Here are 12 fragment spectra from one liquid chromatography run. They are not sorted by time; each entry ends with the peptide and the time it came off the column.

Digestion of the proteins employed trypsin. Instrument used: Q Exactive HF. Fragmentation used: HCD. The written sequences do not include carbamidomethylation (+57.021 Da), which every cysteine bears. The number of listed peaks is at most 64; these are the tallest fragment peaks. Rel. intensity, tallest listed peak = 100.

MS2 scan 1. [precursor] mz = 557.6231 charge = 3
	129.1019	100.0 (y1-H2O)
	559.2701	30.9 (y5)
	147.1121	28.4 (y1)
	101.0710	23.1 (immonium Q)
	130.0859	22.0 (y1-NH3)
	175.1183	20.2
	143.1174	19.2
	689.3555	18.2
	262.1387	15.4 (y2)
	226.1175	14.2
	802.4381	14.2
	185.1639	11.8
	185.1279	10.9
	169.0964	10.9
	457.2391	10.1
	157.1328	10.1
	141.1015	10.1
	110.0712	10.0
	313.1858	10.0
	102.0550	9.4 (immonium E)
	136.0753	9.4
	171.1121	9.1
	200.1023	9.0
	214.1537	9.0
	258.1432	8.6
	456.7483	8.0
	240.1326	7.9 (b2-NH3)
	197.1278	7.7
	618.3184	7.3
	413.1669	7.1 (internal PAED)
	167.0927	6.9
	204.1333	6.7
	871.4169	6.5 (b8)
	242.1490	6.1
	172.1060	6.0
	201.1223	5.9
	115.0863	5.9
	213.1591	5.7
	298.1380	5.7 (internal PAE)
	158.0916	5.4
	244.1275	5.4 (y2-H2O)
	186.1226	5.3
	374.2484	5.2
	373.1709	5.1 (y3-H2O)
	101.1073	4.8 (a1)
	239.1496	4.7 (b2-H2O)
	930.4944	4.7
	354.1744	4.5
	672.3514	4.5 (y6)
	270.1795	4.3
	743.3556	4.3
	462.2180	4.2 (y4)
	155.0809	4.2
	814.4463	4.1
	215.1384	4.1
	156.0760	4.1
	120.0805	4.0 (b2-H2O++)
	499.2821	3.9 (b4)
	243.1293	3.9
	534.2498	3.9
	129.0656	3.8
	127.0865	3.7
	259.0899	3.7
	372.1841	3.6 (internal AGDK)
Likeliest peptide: KQLEEAGDKLPAEDK
Posterior probability: 99%
Also possible: none
RT: 10.3 min

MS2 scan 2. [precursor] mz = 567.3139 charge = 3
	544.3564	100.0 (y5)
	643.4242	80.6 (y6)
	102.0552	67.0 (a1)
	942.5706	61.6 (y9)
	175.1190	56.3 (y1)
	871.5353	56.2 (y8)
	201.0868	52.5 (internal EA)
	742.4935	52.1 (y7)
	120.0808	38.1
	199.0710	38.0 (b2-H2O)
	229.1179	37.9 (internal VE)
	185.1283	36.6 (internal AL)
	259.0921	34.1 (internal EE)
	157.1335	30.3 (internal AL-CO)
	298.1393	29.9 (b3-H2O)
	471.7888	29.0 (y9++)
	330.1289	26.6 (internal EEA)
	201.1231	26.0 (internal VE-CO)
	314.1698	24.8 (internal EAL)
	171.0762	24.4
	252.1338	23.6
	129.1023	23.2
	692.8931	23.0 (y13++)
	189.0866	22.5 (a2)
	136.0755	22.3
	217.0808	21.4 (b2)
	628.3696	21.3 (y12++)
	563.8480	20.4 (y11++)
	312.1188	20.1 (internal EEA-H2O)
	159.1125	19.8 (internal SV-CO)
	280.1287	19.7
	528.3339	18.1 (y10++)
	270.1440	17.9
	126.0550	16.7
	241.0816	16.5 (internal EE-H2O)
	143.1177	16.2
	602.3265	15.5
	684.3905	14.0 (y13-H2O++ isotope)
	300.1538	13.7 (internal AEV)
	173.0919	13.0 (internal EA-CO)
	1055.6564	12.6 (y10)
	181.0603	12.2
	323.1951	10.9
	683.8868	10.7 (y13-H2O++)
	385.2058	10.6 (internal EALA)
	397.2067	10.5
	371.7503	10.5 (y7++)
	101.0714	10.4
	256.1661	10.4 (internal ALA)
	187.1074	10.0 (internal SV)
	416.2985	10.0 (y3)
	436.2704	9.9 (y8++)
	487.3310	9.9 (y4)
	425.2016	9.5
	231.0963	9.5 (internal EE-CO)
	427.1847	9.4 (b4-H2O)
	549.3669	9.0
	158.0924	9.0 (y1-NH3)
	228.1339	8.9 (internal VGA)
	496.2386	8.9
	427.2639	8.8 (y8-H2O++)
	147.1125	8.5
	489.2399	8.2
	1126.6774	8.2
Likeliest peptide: ESVEEALAEVVGALKR
Posterior probability: 99%
Also possible: none
RT: 27.6 min

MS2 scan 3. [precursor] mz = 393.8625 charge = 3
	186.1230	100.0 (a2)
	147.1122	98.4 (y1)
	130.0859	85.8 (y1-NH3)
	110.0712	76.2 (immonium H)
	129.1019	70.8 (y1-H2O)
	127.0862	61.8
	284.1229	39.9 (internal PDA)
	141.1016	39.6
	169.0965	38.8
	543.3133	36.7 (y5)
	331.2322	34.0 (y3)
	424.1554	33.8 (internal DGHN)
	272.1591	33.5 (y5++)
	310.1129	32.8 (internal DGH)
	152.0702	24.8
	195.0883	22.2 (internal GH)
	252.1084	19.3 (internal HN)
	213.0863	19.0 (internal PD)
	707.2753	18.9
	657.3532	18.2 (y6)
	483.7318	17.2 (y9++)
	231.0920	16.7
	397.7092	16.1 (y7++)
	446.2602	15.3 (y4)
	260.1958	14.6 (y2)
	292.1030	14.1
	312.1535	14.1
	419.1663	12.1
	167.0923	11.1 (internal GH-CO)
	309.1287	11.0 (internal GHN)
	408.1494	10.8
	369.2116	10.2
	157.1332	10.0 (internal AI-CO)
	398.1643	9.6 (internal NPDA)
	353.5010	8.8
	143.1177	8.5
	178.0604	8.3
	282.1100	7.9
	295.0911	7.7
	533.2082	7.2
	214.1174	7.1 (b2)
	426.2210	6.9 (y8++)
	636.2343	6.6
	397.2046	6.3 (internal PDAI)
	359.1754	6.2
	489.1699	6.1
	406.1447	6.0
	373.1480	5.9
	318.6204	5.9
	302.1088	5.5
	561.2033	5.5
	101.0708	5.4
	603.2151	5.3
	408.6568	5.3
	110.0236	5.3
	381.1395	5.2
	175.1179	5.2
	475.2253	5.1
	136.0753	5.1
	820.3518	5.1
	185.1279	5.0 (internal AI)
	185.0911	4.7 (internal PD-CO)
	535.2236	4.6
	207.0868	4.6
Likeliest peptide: NVDGHNPDAIK
Posterior probability: 99%
Also possible: none
RT: 8.7 min

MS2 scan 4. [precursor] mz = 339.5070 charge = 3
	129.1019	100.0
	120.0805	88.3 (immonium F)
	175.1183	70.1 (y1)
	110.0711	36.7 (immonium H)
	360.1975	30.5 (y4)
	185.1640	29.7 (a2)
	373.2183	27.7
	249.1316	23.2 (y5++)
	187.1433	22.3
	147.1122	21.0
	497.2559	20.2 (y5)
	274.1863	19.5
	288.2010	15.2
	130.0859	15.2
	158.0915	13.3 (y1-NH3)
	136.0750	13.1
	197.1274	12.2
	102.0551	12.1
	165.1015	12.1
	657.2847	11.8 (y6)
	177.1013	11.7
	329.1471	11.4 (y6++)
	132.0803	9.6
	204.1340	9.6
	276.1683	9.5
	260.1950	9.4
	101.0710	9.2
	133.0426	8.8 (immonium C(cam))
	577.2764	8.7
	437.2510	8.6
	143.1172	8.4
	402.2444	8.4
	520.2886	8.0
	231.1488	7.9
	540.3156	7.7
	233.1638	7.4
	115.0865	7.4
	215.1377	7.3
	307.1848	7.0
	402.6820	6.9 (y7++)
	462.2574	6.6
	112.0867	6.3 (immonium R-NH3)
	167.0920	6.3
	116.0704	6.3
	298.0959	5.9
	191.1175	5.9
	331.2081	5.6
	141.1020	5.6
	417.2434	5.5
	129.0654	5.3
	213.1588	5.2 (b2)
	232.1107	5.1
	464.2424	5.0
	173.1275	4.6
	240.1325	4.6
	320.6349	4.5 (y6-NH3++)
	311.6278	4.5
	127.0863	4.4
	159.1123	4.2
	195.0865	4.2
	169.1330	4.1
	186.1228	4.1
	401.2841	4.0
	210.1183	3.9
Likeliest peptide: VLFCHGGAR
Posterior probability: 99%
Also possible: none
RT: 10.9 min

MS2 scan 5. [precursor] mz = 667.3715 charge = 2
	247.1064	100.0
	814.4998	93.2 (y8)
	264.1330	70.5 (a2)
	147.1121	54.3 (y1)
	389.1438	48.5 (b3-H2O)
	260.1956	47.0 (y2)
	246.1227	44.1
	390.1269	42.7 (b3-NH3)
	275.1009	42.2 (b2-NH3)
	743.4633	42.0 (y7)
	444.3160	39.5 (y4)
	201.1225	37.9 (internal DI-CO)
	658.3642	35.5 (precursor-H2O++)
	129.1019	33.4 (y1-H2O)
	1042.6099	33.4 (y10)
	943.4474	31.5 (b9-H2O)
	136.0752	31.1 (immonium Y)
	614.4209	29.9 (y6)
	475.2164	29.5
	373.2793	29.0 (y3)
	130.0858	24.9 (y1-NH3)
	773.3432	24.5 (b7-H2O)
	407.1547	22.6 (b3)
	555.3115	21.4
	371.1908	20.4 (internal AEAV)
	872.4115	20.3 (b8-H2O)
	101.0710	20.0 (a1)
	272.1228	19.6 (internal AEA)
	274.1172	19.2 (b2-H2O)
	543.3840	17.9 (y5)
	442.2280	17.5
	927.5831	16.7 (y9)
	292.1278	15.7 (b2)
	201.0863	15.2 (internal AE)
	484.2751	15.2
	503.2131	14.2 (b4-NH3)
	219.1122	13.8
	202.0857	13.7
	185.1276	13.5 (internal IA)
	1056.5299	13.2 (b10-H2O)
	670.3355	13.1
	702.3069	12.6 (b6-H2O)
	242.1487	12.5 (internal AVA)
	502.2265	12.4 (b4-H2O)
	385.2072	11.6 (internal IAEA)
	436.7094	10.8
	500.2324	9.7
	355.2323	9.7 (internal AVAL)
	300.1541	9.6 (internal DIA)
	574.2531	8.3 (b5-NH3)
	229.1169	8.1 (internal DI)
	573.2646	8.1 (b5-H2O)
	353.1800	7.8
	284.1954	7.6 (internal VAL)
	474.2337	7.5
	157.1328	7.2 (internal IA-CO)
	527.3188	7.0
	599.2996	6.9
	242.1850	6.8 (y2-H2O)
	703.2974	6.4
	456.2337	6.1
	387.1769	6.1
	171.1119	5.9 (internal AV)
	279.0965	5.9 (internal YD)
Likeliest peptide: QYDIAEAVALLK
Posterior probability: 99%
Also possible: none
RT: 24.3 min

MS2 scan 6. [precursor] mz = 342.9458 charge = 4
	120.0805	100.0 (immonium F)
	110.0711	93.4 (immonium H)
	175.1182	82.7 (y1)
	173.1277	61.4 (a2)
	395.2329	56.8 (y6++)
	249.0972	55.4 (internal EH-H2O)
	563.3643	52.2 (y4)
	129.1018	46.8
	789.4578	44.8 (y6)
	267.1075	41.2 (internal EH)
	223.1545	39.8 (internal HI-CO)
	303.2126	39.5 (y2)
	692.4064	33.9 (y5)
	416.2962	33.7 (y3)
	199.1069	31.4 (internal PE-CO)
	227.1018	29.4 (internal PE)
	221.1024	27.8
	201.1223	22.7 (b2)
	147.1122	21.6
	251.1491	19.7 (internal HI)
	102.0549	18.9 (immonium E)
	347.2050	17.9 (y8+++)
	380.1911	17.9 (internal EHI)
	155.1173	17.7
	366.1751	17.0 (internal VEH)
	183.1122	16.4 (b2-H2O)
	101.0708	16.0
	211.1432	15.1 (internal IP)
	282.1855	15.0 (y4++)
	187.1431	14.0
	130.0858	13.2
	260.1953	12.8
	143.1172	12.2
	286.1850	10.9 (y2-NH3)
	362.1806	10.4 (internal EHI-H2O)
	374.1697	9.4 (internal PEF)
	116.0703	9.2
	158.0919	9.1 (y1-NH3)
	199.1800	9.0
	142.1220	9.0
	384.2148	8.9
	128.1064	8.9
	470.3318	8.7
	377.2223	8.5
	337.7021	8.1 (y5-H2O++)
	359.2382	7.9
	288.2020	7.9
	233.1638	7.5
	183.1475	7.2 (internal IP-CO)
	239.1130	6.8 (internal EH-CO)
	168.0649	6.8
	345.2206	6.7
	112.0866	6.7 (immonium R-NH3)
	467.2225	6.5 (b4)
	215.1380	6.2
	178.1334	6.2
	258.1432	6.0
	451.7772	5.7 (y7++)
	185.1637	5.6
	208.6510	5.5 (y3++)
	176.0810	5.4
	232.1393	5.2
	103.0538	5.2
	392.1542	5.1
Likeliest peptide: TVEHIPEFIKR
Posterior probability: 99%
Also possible: none
RT: 14.5 min

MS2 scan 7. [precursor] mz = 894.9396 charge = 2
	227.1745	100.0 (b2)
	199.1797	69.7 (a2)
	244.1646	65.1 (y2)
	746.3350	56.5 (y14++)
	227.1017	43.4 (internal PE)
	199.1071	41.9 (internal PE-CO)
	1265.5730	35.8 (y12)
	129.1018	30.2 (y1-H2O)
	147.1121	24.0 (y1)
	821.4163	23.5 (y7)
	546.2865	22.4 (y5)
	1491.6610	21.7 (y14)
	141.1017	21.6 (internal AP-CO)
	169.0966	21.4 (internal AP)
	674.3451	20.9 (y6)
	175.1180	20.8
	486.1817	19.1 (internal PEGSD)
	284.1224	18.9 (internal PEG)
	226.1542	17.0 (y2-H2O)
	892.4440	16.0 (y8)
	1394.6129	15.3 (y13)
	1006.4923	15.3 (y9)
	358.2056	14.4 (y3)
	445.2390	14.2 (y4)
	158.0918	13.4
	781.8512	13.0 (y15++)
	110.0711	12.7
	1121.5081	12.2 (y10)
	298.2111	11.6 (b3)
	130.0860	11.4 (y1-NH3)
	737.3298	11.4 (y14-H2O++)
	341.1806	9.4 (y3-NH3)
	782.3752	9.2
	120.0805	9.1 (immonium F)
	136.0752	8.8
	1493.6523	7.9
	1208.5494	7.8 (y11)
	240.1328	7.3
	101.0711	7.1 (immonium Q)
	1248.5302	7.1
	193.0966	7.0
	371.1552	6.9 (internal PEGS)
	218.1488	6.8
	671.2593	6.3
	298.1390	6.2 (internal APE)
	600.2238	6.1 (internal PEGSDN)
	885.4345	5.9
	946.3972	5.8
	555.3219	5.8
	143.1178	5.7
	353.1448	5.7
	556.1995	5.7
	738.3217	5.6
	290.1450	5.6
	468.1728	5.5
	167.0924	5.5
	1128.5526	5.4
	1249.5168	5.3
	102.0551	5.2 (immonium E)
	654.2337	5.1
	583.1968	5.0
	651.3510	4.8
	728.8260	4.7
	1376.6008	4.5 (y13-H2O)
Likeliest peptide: ILAPEGSDNAFQTSNPK
Posterior probability: 99%
Also possible: none
RT: 15.0 min

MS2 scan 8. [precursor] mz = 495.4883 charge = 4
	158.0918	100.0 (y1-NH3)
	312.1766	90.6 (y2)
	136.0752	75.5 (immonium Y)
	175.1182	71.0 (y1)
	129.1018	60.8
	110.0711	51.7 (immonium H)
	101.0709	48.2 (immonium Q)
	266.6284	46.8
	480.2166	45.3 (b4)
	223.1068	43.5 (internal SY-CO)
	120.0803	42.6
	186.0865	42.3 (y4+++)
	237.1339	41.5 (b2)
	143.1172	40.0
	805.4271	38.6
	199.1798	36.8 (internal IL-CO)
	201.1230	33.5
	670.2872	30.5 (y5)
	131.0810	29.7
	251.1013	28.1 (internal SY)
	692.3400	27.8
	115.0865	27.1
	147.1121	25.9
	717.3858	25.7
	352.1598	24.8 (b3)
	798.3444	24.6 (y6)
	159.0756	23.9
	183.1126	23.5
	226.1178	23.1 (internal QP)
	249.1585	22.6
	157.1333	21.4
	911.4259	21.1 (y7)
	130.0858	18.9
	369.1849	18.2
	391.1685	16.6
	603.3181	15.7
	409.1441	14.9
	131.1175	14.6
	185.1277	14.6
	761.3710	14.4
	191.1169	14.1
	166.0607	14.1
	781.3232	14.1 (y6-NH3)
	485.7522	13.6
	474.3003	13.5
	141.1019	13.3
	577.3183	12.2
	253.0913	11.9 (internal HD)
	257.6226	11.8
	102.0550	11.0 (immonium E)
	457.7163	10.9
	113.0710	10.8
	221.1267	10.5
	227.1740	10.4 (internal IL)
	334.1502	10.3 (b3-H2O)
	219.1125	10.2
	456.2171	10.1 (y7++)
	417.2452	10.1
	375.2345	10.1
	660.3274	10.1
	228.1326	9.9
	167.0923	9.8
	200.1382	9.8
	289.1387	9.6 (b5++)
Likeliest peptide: VHDQPQSYILQNEDHR
Posterior probability: 99%
Also possible: none
RT: 13.2 min

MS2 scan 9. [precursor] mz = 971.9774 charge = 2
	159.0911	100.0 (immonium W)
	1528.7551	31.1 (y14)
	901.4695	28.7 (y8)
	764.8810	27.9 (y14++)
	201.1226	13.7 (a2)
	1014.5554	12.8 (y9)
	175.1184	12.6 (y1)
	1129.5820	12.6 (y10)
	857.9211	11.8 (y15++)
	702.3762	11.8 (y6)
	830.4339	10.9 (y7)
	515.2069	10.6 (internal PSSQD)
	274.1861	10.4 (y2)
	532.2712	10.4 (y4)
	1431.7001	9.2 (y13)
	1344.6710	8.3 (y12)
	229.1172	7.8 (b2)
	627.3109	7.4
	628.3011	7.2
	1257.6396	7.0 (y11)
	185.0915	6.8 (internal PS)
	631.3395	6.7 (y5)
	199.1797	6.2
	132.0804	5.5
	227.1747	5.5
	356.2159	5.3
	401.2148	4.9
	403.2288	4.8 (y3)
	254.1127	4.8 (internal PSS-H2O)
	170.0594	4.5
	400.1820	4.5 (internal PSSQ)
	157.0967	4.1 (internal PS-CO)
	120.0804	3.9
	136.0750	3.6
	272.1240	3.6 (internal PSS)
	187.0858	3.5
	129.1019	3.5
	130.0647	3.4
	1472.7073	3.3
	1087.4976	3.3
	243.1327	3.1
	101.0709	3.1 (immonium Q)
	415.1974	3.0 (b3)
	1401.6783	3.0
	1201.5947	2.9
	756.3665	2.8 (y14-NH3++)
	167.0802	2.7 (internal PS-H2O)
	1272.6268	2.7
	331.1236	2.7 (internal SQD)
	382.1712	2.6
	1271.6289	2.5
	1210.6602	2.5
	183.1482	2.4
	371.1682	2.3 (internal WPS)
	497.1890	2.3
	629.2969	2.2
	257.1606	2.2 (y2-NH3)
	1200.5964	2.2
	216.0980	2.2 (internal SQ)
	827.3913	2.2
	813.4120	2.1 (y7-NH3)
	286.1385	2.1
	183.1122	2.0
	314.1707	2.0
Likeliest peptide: DIWPSSQDIAQAVEEVR
Posterior probability: 99%
Also possible: none
RT: 25.4 min

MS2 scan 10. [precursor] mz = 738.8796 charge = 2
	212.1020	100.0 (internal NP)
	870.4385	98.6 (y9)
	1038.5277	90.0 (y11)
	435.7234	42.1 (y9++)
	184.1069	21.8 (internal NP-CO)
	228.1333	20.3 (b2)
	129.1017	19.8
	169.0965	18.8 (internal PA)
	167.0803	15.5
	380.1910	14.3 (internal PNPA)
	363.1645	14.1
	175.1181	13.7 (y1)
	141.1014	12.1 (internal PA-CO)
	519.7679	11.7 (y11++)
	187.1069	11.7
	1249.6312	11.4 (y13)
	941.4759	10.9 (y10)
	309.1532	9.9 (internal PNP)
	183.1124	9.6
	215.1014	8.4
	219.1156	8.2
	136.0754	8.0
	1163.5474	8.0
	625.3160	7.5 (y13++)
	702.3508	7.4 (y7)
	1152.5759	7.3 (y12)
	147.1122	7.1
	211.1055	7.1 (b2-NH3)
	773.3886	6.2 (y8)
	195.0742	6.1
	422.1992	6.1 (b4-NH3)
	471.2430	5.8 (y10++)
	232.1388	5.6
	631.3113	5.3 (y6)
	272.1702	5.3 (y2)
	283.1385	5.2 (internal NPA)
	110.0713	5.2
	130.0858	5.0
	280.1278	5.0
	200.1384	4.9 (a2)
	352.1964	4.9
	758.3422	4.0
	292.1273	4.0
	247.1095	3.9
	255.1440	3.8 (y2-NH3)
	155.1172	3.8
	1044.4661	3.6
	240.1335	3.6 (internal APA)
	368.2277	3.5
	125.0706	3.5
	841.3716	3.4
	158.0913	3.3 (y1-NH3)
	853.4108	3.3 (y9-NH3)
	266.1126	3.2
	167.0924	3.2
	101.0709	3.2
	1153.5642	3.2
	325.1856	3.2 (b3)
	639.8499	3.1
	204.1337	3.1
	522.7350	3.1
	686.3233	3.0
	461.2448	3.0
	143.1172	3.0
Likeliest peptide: LNPNPAPAANSSAPR
Posterior probability: 99%
Also possible: none
RT: 10.9 min

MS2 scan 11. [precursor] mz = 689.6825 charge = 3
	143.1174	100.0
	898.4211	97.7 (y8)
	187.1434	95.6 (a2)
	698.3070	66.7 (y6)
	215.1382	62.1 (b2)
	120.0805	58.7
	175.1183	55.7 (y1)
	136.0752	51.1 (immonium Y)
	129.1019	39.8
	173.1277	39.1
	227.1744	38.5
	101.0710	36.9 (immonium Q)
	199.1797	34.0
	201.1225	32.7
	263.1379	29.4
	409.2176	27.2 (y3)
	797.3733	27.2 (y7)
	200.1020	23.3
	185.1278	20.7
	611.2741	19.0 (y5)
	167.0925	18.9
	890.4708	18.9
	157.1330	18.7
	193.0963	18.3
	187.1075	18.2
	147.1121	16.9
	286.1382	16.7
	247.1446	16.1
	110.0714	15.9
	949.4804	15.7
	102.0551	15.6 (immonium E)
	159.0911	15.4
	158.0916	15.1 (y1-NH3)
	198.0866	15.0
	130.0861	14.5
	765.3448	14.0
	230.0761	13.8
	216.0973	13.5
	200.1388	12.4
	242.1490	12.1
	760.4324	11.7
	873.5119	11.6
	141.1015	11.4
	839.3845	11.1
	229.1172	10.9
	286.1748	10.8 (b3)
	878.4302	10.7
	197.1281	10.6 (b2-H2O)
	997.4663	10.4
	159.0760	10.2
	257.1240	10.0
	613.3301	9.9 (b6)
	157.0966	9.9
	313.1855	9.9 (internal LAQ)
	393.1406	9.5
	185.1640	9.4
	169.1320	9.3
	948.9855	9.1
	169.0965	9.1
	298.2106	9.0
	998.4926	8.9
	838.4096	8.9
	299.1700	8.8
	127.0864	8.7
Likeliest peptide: TLAQQALENTVTVSSDAYR
Posterior probability: 99%
Also possible: none
RT: 20.3 min

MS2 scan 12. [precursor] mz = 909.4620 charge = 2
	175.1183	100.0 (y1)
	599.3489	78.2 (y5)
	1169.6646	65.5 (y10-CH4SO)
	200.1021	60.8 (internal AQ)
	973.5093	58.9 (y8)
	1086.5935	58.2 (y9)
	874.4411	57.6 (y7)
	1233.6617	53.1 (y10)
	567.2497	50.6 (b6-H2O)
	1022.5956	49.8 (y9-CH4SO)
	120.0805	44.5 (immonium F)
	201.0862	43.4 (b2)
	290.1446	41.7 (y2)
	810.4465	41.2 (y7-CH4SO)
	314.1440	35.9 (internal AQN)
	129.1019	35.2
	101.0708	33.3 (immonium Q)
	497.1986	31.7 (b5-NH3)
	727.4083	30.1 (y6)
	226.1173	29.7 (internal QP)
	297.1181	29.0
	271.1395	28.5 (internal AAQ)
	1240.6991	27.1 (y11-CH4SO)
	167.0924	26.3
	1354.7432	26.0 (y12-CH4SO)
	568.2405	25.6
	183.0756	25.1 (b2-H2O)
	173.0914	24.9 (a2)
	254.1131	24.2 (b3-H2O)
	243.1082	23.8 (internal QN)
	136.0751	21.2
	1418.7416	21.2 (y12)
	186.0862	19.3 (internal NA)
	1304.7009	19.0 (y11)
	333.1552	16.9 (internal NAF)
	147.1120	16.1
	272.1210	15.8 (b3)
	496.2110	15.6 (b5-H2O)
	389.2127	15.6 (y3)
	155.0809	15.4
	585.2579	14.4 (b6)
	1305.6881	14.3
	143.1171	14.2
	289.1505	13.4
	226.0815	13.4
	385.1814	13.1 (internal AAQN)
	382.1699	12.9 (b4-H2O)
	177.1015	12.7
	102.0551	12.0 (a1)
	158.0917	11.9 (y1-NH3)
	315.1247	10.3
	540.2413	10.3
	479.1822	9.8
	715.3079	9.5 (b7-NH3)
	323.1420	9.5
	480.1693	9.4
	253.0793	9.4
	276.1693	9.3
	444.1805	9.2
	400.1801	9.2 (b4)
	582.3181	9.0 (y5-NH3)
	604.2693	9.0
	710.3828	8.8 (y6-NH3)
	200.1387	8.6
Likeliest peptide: EAAQNAFLVM[Oxidation]QPLVDR
Posterior probability: 99%
Also possible: none
RT: 18.9 min